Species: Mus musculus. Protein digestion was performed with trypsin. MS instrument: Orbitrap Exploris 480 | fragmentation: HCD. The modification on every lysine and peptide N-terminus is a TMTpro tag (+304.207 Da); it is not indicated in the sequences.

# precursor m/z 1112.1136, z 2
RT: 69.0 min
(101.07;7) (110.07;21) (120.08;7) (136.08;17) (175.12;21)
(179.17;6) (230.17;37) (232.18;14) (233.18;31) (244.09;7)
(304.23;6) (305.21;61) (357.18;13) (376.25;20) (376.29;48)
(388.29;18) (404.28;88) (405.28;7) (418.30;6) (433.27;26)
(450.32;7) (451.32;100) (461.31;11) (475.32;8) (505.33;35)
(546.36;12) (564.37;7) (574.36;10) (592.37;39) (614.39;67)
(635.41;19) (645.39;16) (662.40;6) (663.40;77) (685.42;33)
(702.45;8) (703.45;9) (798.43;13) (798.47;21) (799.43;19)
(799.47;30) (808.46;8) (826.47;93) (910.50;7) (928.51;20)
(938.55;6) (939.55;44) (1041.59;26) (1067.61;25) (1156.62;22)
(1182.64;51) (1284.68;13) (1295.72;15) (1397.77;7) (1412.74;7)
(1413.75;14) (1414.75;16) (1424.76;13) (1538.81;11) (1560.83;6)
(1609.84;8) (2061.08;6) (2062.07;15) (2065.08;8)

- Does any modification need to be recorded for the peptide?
  No modifications to list.

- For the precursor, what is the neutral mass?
  2222.213 Da, from (m/z − 1.00728) × 2.

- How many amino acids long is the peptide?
  14 residues.

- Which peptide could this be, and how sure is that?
  VTSAYLQDIENAYK [99%]

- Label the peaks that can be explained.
  451.32,y1
826.47,b5
404.28,b1
663.40,b4
614.39,y2
305.21,whole tag
1182.64,b8
376.29,a1
939.55,b6
592.37,b3
505.33,b2
685.42,y3
799.47,y4
1041.59,y6
1067.61,b7
1156.62,y7
798.47,a5
928.51,y5
635.41,a4
136.08,Imm-Y
645.39,b4-H2O
1295.72,b9
1284.68,y8
1424.76,b10
357.18,internal LQD
1538.81,b11
574.36,b3-H2O
1609.84,b12
808.46,b5-H2O
101.07,Imm-Q
1397.77,y9
910.50,y5-H2O
564.37,a3
244.09,internal QD
1560.83,y10

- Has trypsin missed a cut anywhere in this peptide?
  Zero missed sites.